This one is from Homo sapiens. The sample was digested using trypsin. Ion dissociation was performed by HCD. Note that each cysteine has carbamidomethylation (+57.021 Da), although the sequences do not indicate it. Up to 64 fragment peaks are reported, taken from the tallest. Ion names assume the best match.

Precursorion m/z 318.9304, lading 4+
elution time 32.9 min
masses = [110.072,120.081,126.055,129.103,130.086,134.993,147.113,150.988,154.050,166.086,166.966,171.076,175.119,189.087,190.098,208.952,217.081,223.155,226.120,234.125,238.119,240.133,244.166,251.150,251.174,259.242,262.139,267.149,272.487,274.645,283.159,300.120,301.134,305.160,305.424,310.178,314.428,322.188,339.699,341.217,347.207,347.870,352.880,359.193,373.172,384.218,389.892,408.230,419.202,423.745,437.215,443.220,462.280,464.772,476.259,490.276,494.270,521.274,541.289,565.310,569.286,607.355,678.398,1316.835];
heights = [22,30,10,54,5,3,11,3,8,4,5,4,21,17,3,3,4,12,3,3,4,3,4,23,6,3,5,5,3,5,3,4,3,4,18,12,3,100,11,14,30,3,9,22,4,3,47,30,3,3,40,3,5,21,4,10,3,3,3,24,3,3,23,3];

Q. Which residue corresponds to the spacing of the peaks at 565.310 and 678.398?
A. Peak-to-peak difference 113.088; matches leucine or isoleucine (L/I), residue mass 113.084.

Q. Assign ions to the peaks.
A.
175.119: y1
322.188: y2
437.215: y3
565.310: y4
283.159: y4²⁺
678.398: y5
339.699: y5²⁺
408.230: y6²⁺
272.487: y6³⁺
464.772: y7²⁺
310.178: y7³⁺
352.880: y8³⁺
217.081: b2
476.259: b8²⁺
305.160: y2-NH3
419.202: y3-H2O
274.645: y4-NH3²⁺
541.289: b9-NH3²⁺
189.087: a2
314.428: precursor-H2O⁴⁺
223.155: internal-LH-CO
251.150: internal-LH
494.270: internal-HLKD
110.072: immonium H
120.081: immonium F

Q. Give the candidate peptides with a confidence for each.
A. SEKLHLKDFR
P(correct): 0.90
Not ruled out: none